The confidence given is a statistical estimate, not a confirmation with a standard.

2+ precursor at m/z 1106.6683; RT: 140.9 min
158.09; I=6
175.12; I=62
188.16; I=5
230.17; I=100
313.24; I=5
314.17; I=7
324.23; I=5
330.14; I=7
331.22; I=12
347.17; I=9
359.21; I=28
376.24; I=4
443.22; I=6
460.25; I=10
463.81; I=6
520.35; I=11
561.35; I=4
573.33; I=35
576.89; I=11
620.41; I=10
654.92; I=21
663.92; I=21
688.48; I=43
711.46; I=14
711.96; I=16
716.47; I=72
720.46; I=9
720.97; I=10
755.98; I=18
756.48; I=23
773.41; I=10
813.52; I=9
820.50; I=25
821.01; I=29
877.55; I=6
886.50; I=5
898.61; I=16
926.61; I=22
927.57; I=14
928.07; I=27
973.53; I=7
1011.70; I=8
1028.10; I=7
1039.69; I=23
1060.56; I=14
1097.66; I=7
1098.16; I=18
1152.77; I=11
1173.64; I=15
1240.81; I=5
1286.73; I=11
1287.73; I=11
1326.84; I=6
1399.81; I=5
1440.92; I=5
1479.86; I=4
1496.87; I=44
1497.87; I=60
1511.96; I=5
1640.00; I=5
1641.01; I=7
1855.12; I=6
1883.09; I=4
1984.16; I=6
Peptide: [TMT6plex]-EK[TMT6plex]PIIISSIAELLGDR (prob. 99%)
Modifications: a TMT 6/10/11-plex tag on the N-terminus and a TMT 6/10/11-plex tag on K2
Molecular formula: C94[13C]8H176N22[15N]2O29
Calculated mass: 2211.3244 Da
Mass error: -1.1 ppm
Intensity explained: 90%
Protein: Apolipophorins (apolpp, Q9V496)
Location: 1882-1897
Protein's organism: Drosophila melanogaster
Order taken from the database: G14-D15
Peaks accounted for:
cleaved tag	230.17
b2	716.47
y1	175.12
y14 M+1	1497.87
y14	1496.87
a2	688.48
y5	573.33
b11²⁺ M+1	821.01
b1	359.21
y15²⁺ M+1	928.07
b11²⁺	820.50
b10²⁺ M+1	756.48
b5	1039.69
b4	926.61
b8²⁺	663.92
b8-H2O²⁺	654.92
b10²⁺	755.98
prec-NH3²⁺	1098.16
a4	898.61
b9-H2O²⁺ M+1	711.96
y11	1173.64
y10	1060.56
y15²⁺	927.57
b9-H2O²⁺	711.46
a1	331.22
b6	1152.77
y12 M+1	1287.73
y12	1286.73
y7	773.41
b9²⁺ M+1	720.97
y4	460.25
y3	347.17
b9²⁺	720.46
b3	813.52
a5	1011.70
y3-NH3	330.14
b11 M+1	1641.01
prec-H2O²⁺	1097.66
int(IAE)	314.17
y9	973.53
b8	1326.84
y1-NH3	158.09
y4-NH3	443.22
int(PII)	324.23
y8	886.50
b11	1640.00
y13	1399.81

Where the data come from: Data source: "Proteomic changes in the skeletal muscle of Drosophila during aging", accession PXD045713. The sample material stems from Drosophila melanogaster. Peptides were generated by digestion with trypsin. Instrument and fragmentation method: Orbitrap Fusion, HCD.